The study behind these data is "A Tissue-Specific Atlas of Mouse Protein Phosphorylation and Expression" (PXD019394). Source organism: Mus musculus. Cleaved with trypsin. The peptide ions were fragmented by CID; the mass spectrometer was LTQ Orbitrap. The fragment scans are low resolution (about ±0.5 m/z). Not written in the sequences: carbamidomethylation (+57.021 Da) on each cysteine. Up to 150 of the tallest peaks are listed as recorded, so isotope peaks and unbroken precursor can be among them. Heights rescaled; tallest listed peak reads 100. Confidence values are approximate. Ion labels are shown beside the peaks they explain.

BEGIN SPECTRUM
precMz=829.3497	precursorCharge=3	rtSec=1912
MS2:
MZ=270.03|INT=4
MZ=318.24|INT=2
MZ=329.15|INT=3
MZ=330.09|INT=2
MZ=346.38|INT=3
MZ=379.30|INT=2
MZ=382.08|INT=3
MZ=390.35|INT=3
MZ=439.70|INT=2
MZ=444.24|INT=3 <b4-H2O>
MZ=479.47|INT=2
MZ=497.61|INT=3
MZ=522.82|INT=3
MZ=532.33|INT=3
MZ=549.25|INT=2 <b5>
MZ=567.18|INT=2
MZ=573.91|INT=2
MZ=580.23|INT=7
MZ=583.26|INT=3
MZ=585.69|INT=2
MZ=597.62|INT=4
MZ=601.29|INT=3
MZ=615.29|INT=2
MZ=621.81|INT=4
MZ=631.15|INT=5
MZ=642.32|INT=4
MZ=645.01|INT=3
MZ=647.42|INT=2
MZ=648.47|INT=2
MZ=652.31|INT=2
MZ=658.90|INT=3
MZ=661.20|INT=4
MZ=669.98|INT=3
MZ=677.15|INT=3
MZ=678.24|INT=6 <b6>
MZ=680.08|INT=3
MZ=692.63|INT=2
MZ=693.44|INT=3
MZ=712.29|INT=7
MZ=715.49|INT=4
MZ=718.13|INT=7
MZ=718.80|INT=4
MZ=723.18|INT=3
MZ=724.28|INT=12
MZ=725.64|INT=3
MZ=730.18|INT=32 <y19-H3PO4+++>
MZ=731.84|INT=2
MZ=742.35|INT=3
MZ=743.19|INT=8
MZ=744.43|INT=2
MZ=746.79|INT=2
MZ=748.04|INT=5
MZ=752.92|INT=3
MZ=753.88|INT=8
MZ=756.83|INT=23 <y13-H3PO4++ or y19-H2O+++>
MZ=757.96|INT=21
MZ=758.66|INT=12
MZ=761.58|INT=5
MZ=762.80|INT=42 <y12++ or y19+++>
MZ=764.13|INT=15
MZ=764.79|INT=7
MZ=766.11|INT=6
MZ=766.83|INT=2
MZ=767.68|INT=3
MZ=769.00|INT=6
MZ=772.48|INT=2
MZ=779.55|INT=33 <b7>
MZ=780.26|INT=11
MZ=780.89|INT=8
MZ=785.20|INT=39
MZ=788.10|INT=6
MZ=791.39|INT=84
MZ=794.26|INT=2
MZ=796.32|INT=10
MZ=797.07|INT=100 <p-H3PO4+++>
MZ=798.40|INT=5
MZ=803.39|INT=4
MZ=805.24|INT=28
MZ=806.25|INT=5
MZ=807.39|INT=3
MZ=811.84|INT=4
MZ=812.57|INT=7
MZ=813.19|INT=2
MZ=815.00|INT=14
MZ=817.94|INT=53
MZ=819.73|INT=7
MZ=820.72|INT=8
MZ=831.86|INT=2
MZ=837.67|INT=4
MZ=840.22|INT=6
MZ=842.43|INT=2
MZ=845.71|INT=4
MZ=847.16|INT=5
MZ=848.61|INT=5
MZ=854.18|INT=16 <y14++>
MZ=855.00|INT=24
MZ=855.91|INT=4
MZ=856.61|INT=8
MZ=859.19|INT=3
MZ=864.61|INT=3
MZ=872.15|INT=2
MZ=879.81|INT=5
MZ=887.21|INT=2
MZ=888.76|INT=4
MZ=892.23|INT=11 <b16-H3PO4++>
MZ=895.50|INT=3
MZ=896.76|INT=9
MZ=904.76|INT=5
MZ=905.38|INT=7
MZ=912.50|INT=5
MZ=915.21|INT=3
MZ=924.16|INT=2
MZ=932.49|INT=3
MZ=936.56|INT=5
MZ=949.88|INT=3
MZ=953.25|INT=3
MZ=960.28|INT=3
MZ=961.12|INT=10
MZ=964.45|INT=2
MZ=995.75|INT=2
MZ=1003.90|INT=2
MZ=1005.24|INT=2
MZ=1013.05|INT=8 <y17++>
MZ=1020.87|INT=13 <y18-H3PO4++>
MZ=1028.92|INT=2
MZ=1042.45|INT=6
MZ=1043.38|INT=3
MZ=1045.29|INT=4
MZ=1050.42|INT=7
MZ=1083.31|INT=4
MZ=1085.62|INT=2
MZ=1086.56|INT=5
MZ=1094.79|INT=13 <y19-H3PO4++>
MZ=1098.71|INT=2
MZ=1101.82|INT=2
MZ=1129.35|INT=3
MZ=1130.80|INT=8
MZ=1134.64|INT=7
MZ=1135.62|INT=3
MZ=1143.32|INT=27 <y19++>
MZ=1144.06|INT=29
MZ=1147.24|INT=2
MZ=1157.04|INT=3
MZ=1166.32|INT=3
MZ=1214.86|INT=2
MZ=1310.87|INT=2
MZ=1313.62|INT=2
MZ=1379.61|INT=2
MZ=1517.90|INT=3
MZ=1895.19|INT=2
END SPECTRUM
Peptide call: TVFNSETPSRQNS(ph)VS(ph)SNTSQR (very low, 20%); TVFNSETPS(ph)RQNSVS(ph)SNTSQR (very low, 20%); TVFNSETPSRQNS(ph)VSS(ph)NTSQR (very low, 20%); TVFNSETPS(ph)RQNSVSS(ph)NTSQR (very low, 15%)
Observed mass: 2485.027 Da